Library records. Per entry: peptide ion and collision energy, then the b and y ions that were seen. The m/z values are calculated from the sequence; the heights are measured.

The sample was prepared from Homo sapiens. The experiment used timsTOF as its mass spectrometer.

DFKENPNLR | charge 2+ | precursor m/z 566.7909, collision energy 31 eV
263.103:326 = b2,391.198:203 = b3,499.299:999 = y4,520.240:284 = b4,613.342:586 = y5,634.283:103 = b5,742.384:722 = y6,845.379:122 = b7,870.479:161 = y7,958.463:412 = b8

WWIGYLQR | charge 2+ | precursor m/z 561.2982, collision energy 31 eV
373.166:658 = b2,416.262:181 = y3,486.250:153 = b3,543.271:222 = b4,579.325:242 = y4,636.346:803 = y5,706.335:112 = b5,749.430:999 = y6,935.510:293 = y7,947.477:138 = b7

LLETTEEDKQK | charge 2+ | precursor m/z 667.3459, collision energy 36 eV
227.175:457 = b2,275.171:225 = y2,356.218:231 = b3,403.266:415 = y3,457.266:583 = b4,518.293:384 = y4,558.313:127 = b5,647.336:273 = y5,687.356:285 = b6,776.378:504 = y6,
816.399:152 = b7,877.426:967 = y7,931.425:165 = b8,978.474:999 = y8,1059.521:127 = b9,1107.516:932 = y9,1187.579:98 = b10,1220.600:190 = y10

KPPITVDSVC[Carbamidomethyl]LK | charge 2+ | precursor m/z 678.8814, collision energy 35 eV
226.155:761 = b2,260.197:999 = y2,420.228:768 = y3,436.292:415 = b4,519.296:553 = y4,537.340:661 = b5,606.328:822 = y5,636.408:330 = b6,721.355:392 = y6,751.435:300 = b7,
820.423:653 = y7,921.471:577 = y8,937.535:446 = b9,1034.555:669 = y9,1097.566:484 = b10,1131.608:830 = y10,1210.650:338 = b11,1228.661:430 = y11

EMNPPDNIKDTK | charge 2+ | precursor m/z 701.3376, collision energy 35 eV
248.160:590 = y2,261.090:999 = b2,718.409:426 = y6,930.489:426 = y8,1027.542:426 = y9

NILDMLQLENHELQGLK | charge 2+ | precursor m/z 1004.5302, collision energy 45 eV
558.361:999 = y5,687.404:395 = y6,700.370:859 = b6,824.462:372 = y7,828.428:430 = b7,938.505:895 = y8,1067.548:569 = y9,1070.555:825 = b9,1180.632:511 = y10,1308.691:825 = y11

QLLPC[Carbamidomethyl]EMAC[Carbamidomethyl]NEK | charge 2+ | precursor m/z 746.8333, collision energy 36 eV
242.150:90 = b2,276.155:141 = y2,355.234:379 = b3,390.198:207 = y3,550.229:165 = y4,612.317:122 = b5,621.266:389 = y5,752.307:184 = y6,872.400:118 = b7,881.349:132 = y7,
1041.380:151 = y8,1138.433:999 = y9,1251.517:229 = y10,1364.601:82 = y11

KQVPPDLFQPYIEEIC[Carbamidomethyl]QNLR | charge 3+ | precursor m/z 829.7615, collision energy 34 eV
288.203:513 = y2,345.671:379 = y5^2+,356.229:426 = b3,402.213:345 = y6^2+,402.246:288 = y3,453.282:261 = b4,463.261:161 = b8^2+,466.735:399 = y7^2+,527.290:610 = b9^2+,530.305:181 = y4,
531.256:399 = y8^2+,575.816:288 = b10^2+,587.798:379 = y9^2+,657.348:519 = b11^2+,665.362:191 = b6,690.335:412 = y5,713.890:610 = b12^2+,717.856:999 = y11^2+,778.411:409 = b13^2+,778.446:432 = b7,
781.885:483 = y12^2+,803.419:282 = y6,842.933:610 = b14^2+,899.475:463 = b15^2+,911.961:181 = y14^2+,925.514:141 = b8,932.462:365 = y7,979.490:436 = b16^2+,1043.519:97 = b17^2+,1053.573:245 = b9,
1061.504:288 = y8,1066.528:349 = y17^2+,1100.541:117 = b18^2+,1116.062:258 = y18^2+,1157.083:271 = b19^2+,1174.589:251 = y9,1180.091:278 = y19^2+,1313.689:104 = b11,1337.652:168 = y10,1426.773:184 = b12,
1434.705:141 = y11

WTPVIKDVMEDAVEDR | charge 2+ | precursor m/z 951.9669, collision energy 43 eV
484.255:999 = b4,597.340:708 = b5,704.321:466 = y6,725.434:437 = b6,964.404:630 = y8,1178.499:330 = y10,1419.678:349 = y12

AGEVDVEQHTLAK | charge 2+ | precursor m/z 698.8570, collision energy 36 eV
218.150:236 = y2,258.108:763 = b3,331.234:478 = y3,357.177:999 = b4,432.282:744 = y4,472.204:310 = b5,569.341:335 = y5,571.272:583 = b6,697.399:540 = y6,700.315:502 = b7,
826.442:571 = y7,828.373:310 = b8,925.510:465 = y8,1040.537:298 = y9,1066.480:285 = b10,1139.605:335 = y10,1179.564:366 = b11,1250.601:348 = b12,1268.648:434 = y11